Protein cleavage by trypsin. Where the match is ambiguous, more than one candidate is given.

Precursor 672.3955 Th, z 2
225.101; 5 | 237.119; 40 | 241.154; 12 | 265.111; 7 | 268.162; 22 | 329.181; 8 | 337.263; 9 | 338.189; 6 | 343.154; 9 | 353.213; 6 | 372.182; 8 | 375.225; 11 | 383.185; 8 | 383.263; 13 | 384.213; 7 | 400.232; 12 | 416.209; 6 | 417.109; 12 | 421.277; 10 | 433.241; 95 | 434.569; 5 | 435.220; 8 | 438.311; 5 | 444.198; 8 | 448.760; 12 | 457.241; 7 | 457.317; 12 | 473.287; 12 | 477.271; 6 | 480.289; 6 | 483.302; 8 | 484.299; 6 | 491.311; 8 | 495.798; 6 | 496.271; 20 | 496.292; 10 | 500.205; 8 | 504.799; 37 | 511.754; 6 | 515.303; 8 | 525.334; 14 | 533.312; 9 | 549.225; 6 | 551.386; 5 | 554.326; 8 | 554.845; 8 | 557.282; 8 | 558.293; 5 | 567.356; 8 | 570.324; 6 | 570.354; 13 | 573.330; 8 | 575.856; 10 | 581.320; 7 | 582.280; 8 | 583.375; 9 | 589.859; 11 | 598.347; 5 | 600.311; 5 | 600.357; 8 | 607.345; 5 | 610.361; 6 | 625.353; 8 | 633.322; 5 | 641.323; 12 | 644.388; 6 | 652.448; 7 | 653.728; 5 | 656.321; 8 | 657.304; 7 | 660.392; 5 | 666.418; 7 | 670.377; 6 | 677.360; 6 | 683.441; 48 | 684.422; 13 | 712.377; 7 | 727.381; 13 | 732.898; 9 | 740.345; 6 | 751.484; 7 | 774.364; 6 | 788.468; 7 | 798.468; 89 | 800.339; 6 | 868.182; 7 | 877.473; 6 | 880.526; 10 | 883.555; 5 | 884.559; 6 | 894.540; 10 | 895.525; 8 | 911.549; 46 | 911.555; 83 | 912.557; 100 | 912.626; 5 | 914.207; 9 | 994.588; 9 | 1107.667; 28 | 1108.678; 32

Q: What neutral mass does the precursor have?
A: Using (m/z − 1.00728) × 2, the mass is 1342.776 Da.

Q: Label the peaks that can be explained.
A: 237.119 y2 +AF, 433.241 y4 +PV, 570.354 b5, 683.441 b6 +I, 798.468 b7 +D, 911.555 b8 +I, 504.799 b9++ +P, 1107.667 b10 +V, 589.859 b11++ +A, 607.345 y11-NH3++, 337.263 b3-H2O, 438.311 b4-H2O, 666.418 b6-NH3, 894.540 b8-NH3, 495.798 b9-H2O++, 496.292 b9-NH3++, 883.555 a8, 268.162 PVA internal, 329.181 ITN internal, 884.559 a8 isotope, 1108.678 b10 isotope

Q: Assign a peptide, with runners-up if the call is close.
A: IKITNIDIPVAF
Confidence in the match: 0.99

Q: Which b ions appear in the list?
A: b5, b6, b7, b8, b9, b10 and b11.

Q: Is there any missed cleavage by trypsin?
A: Missed after K2; count 1.

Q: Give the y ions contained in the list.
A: y2 and y4.

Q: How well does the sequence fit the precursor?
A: Calc. m/z 672.4003, error -7.1 ppm.